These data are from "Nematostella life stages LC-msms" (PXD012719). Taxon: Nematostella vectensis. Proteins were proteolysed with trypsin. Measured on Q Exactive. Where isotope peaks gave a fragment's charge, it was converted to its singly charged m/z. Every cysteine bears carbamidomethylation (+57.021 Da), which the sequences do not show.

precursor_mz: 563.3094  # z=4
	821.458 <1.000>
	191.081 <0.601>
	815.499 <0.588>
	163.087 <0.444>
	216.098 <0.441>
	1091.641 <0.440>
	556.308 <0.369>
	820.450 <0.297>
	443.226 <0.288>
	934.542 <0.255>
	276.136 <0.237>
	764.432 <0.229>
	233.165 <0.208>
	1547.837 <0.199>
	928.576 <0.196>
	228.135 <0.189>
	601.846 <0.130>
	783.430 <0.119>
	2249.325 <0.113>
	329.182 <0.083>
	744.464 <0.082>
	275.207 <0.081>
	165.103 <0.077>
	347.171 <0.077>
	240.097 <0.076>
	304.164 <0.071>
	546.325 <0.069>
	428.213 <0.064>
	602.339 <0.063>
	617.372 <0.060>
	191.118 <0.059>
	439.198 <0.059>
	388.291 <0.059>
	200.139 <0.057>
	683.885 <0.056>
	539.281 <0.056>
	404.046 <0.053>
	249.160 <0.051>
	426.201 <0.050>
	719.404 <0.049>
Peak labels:
y2 +KK: 275.207
y3 +L: 388.291
y6 +QDI: 744.464
y7 +A: 815.499
y8 +L: 928.576
y9 +Y: 1091.641
y9(2+): 546.325
y11(2+) +FQ: 683.885
y12(2+) +A: 719.404
y13(2+) +Q: 783.430
b2 +TN: 216.098
b3 +I: 329.182
b4 +N: 443.226
b5 +I: 556.308
y10-NH3(2+): 601.846
y13-H2O: 1547.837
b4-NH3: 426.201
b5-NH3: 539.281
internal-NI-CO: 200.139
internal-NI: 228.135
internal-FQ: 276.136
internal-QAF: 347.171
internal-LAQD: 428.213
internal-FQY: 439.198
Interpretation: TNINIEQAFQYLAQDILKK
Probability correct: 0.99
Other candidates: none
Mods: none
Molecular formula: C102H164N26O31
Intensity explained: 52%
Cleavages seen: 13 of 18
Protein: Ras-related protein Rab-10 (NEMVEDRAFT_v1g160457, A7RMA6)
Residues: 155-173